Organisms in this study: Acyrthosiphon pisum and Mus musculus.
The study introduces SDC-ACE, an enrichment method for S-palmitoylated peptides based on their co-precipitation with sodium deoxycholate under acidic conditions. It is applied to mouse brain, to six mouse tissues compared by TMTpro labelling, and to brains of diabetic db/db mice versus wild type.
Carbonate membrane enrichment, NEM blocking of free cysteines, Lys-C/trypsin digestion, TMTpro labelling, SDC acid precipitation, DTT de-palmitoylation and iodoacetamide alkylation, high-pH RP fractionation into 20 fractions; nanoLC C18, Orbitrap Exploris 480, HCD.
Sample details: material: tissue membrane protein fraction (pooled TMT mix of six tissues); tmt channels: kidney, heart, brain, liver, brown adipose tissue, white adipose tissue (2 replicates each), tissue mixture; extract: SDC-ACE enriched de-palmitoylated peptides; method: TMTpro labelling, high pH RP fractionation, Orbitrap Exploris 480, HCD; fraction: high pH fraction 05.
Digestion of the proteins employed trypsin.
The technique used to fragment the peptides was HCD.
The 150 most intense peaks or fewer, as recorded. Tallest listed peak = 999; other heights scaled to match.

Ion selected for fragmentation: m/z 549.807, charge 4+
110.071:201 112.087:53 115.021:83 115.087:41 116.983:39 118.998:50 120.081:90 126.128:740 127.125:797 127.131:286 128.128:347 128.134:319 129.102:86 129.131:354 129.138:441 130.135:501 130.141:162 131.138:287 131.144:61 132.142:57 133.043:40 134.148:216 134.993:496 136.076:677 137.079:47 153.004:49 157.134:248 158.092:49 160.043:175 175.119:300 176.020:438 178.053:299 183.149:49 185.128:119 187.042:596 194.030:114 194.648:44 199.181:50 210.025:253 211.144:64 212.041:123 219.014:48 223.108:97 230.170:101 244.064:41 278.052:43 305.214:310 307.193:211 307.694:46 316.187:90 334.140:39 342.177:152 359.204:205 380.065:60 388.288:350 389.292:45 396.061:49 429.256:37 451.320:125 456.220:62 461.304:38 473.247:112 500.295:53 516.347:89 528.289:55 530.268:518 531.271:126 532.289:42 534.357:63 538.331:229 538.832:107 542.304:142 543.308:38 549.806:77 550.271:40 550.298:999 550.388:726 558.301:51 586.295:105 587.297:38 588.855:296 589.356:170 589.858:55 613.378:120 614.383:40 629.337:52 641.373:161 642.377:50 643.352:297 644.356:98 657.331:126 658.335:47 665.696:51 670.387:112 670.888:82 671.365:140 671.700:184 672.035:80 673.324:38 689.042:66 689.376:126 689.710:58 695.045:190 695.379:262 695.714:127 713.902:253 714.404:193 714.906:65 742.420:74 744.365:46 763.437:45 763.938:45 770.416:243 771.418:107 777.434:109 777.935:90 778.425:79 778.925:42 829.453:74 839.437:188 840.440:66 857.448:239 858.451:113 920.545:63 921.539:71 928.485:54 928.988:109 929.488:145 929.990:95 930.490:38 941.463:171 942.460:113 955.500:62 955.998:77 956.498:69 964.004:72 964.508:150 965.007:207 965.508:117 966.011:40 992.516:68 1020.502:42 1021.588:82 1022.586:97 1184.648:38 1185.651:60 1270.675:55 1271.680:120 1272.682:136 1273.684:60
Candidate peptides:
* LASRNVESYTK(tmtpro)LGNPSR (prob. 99%)
Mods: a TMTpro tag on K11
Organism: Mus musculus
Residues the ladder does not order: S3-N5, P15-S16
Labelled peaks: 127.125 -> reporter | 126.128 -> reporter | 136.076 -> immonium Y | 530.268 -> y5 | 130.135 -> reporter | 129.138 -> reporter | 129.131 -> reporter | 128.128 -> reporter | 128.134 -> reporter | 305.214 -> tag ion | 175.119 -> y1 | 643.352 -> y6 | 588.855 -> y8^2+ | 131.138 -> reporter | 127.131 -> reporter | 695.379 -> y16^3+ M+1 | 713.902 -> y10^2+ | 157.134 -> a2 | 770.416 -> b7 | 857.448 -> b8 | 538.331 -> y7^2+ | 134.148 -> reporter | 359.204 -> y3 | 714.404 -> y10^2+ M+1 | 695.045 -> y16^3+ | 839.437 -> b8-18 | 671.700 -> y15^3+ M+1 | 589.356 -> y8^2+ M+1 | 130.141 -> reporter | 641.373 -> b6 | 342.177 -> y3-17 | 542.304 -> b5 | 671.365 -> y15^3+ | 695.714 -> y16^3+ M+2 | 531.271 -> y5 M+1 | 613.378 -> a6 | 185.128 -> b2 | 858.451 -> b8 M+1 | 670.387 -> y9^2+ | 473.247 -> y4 | 777.434 -> b11^2+ | 771.418 -> b7 M+1 | 538.832 -> y7^2+ M+1 | 644.356 -> y6 M+1 | 777.935 -> b11^2+ M+1 | 516.347 -> int TK(tmtpro)-18 | 670.888 -> y9^2+ M+1 | 672.035 -> y15^3+ M+2 | 778.425 -> y11^2+ | 549.806 -> prec^4+ | 829.453 -> a8 | 742.420 -> a7 | 992.516 -> a9 | 840.440 -> b8-18 M+1 | 714.906 -> y10^2+ M+2 | 534.357 -> int TK(tmtpro) | 456.220 -> y4-17 | 131.144 -> reporter | 132.142 -> reporter | 589.858 -> y8^2+ M+2 | 112.087 -> immonium R-17 | 642.377 -> b6 M+1 | 158.092 -> y1-17 | 137.079 -> immonium Y M+1 | 1020.502 -> b9 | 778.925 -> y11^2+ M+1 | 614.383 -> a6 M+1 | 543.308 -> b5 M+1